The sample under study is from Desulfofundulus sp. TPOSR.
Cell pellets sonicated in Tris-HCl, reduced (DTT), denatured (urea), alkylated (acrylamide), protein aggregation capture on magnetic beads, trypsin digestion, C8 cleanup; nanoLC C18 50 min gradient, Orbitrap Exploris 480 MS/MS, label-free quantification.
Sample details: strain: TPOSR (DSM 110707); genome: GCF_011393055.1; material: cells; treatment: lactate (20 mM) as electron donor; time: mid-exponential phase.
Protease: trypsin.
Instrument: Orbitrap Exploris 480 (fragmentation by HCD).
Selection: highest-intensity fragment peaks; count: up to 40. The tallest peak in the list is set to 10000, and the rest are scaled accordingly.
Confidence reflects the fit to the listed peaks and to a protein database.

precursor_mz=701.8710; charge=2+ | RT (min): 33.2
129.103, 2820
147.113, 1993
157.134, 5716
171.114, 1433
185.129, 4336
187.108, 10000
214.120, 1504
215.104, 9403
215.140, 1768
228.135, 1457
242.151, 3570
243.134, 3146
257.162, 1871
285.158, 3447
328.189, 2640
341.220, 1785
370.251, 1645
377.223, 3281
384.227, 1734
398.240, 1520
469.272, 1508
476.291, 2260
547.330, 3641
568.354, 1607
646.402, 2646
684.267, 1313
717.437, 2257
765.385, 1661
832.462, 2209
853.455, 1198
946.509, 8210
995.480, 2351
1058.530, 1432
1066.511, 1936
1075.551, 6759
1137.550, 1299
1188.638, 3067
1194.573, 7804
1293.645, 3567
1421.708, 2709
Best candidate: DVLENDAVAVMVK
Confidence: 0.99
Mass error: +7.2 ppm | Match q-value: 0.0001 | Protein match: Iron-only hydrogenase maturation protein HydF (SAMN02745219_01261, A0A1M6ENH9) | Measured neutral mass: 1401.727 Da
Fragment ions:
  187.108 a2
  215.104 b2
  946.509 y9
  1075.551 y10
  547.330 y5
  377.223 y3
  243.134 int. LE
  1188.638 y11
  129.103 y1-H2O
  646.402 y6
  328.189 b3
  476.291 y4
  717.437 y7
  832.462 y8
  147.113 y1
  341.220 int. AVAV
  215.140 int. LE-CO
  171.114 int. AV
  1058.530 y10-NH3
Another precursor seems to contribute: LAGGVAVIQVGAATETEMKEK (3+, m/z 701.38): b2 185.129, b3 242.151, b5 398.240, y6 765.385, y8 995.480, y9 1066.511, y10 1137.550, y11 1194.573, y12 1293.645, y13 1421.708